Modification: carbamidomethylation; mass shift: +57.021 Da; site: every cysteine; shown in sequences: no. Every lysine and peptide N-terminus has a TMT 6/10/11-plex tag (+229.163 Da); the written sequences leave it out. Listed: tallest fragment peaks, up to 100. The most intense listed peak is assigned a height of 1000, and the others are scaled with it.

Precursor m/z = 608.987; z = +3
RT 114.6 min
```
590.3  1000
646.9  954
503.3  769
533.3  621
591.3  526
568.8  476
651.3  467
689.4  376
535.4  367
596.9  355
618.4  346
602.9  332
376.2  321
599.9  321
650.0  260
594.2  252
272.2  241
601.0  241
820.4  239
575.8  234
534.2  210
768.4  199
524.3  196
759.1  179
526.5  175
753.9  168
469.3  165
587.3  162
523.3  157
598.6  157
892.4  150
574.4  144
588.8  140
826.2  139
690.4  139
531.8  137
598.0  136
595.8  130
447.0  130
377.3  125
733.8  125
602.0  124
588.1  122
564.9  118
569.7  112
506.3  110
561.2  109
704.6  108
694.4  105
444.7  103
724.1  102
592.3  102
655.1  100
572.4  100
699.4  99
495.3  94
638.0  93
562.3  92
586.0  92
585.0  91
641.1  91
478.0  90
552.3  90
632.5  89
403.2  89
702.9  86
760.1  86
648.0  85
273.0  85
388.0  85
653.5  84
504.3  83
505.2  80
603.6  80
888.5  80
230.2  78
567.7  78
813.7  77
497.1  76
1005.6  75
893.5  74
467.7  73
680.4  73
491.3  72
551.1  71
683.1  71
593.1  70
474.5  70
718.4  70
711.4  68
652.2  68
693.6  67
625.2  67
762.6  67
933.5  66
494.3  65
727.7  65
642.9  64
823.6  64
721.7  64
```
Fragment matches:
y4: 533.3
y5: 590.3
y6: 689.4
y7: 820.4
y8: 933.5
y11++: 588.8
y12++: 632.5
y13++: 683.1
y14++: 711.4
b8: 892.4
b8++: 447.0
b9: 1005.6
b9++: 503.3
b10++: 568.8
b11++: 618.4
b12++: 646.9
b15++: 826.2
b6-H2O: 718.4
b9-H2O++: 494.3
a2: 376.2
y4 isotope: 534.2
y6 isotope: 690.4
b8 isotope: 893.5
Candidate peptides:
  SSGTSSGVLMVGPNFR (0.99)
Chemical formula: C75[13C]4H130N21[15N]O25S
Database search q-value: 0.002
Organism: Homo sapiens
Precursor neutral mass: 1823.939 Da

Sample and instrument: Species of origin: Homo sapiens. Cleavage enzyme: trypsin. Mass spectrometer Orbitrap Fusion, fragmentation CID. Fragments were measured at unit resolution, so match them within 0.5 m/z.